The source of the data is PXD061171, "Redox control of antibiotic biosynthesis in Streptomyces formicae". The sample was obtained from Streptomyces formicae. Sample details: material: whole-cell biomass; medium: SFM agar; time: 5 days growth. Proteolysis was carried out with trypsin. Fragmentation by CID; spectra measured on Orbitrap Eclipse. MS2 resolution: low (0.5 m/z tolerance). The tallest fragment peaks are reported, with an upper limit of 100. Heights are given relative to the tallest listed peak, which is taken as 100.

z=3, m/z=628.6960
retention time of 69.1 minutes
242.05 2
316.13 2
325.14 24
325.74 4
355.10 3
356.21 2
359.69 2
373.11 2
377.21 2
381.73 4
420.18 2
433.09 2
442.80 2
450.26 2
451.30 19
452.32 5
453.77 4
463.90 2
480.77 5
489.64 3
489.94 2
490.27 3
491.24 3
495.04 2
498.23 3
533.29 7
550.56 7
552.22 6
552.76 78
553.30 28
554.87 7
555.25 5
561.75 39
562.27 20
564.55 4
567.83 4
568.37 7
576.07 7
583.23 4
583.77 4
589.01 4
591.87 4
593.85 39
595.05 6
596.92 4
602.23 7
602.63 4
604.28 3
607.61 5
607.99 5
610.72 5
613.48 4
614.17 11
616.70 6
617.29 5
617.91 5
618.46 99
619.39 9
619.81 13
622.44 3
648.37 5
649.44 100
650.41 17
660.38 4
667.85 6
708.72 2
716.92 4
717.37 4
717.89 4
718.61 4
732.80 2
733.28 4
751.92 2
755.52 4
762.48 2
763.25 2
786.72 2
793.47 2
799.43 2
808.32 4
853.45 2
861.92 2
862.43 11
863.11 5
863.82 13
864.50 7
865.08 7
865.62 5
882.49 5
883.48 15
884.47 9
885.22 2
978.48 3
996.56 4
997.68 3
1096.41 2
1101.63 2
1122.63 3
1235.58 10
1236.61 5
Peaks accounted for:
m/z 451.30: y1 +K(+304.21)
m/z 649.44: y3 +PT
m/z 325.14: y3²⁺
m/z 978.48: b7
m/z 1122.63: b9 +SG
m/z 561.75: b9²⁺
m/z 1235.58: b10 +L
m/z 618.46: b10²⁺
m/z 552.76: b9-H2O²⁺
m/z 452.32: y1+i
m/z 650.41: y3+i
m/z 1236.61: b10+i
Likeliest peptide: (+304.21)-GAPAFTESGLPTK(+304.21)
Conf.: 99%
Theoretical neutral mass: 1883.0650 Da | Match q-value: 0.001 | Protein: UPF0182 protein KY5_5326 (KY5_5326, A0A291QFT9) | Residues: 464-476 | Observed mass: 1883.066 Da | Stretches of unproven order: G1-E7, S8-G9, P11-T12